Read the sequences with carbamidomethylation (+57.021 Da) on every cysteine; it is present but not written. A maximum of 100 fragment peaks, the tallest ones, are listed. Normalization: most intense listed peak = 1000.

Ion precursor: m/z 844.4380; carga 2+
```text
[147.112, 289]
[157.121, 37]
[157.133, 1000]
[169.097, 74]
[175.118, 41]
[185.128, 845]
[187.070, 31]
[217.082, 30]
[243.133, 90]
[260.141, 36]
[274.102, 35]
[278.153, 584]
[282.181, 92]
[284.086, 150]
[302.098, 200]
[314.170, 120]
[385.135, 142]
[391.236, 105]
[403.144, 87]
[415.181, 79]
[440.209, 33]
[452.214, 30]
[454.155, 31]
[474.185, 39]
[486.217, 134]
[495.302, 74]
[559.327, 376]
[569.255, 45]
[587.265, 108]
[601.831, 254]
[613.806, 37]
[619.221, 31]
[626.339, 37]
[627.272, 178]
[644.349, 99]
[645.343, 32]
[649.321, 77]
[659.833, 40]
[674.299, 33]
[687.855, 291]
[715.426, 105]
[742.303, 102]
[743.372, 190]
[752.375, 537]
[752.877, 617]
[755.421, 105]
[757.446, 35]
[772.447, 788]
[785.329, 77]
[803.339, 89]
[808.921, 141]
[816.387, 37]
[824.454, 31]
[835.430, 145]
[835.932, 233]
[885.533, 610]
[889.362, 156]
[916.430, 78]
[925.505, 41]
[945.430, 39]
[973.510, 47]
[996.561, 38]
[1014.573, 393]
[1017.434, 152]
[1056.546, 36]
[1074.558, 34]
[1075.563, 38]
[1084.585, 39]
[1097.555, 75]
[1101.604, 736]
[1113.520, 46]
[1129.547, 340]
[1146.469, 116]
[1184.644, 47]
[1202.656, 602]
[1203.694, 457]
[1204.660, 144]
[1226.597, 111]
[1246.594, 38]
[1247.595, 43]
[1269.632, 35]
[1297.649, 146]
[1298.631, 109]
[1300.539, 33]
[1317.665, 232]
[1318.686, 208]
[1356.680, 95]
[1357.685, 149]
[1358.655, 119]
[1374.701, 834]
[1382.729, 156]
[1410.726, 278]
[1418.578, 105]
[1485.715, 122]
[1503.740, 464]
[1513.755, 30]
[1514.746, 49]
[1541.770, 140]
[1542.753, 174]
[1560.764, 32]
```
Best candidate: ALEGDTSEIGRPAIMK
ID confidence: high, 99%
Mods: none
Mass error: +0.2 ppm
Backbone bonds with an ion: 14 of 15
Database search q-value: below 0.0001
Source protein: Elongation factor Tu (tuf, Q6MJ00)
Position in protein: 178-193
Species: Bdellovibrio bacteriovorus
Precursor neutral mass: 1686.861 Da
Fragment annotation:
* 157.133 = a2
* 185.128 = b2
* 1374.701 = y13
* 772.447 = y7
* 1101.604 = y10
* 752.877 = y14^2+i
* 885.533 = y8
* 1202.656 = y11
* 278.153 = y2
* 752.375 = y14^2
* 1503.740 = y14
* 1014.573 = y9
* 559.327 = y5
* 1129.547 = b11
* 687.855 = y13^2
* 147.112 = y1
* 1410.726 = b14
* 601.831 = y11^2
* 835.932 = prec-18^2+i
* 302.098 = internal EGD
* 743.372 = y14-18^2
* 1382.729 = a14
* 284.086 = internal EGD-18
* 1357.685 = y13-17
* 835.430 = prec-18^2
* 808.921 = y15^2
* 1541.770 = b15
* 486.217 = b5
* 314.170 = b3
* 1226.597 = b12
* 587.265 = b6
* 715.426 = y6
* 391.236 = y3
* 755.421 = y7-17
* 1356.680 = y13-18
* 282.181 = internal PAI
* 243.133 = internal LE
* 803.339 = b8
* 403.144 = internal EGDT
* 415.181 = internal LEGD
* 916.430 = b9
* 649.321 = b13^2
* 785.329 = b8-18
* 169.097 = internal PA
* 1514.746 = a15+i
* 1184.644 = y11-18
* 569.255 = b6-18
* 1084.585 = y10-17
* 996.561 = y9-18
* 613.806 = b12^2
* 260.141 = y2-18
* 274.102 = internal GDT
* 674.299 = b7
* 187.070 = internal EG
* 217.082 = internal DT
* 1513.755 = a15
Probably co-isolated: GTLTNGEQFDSSYDR (2+), giving y1 175.118, y5 627.272, y6 742.303, y7 889.362, y9 1146.469, y12 1418.578

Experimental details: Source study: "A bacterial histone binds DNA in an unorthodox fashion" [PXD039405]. Experimental condition: organism: Bdellovibrio bacteriovorus; material: cells; extract: whole cell extract; method: Q Exactive, HCD, 120 min gradient. Cleavage enzyme: trypsin. Spectra were acquired by HCD fragmentation.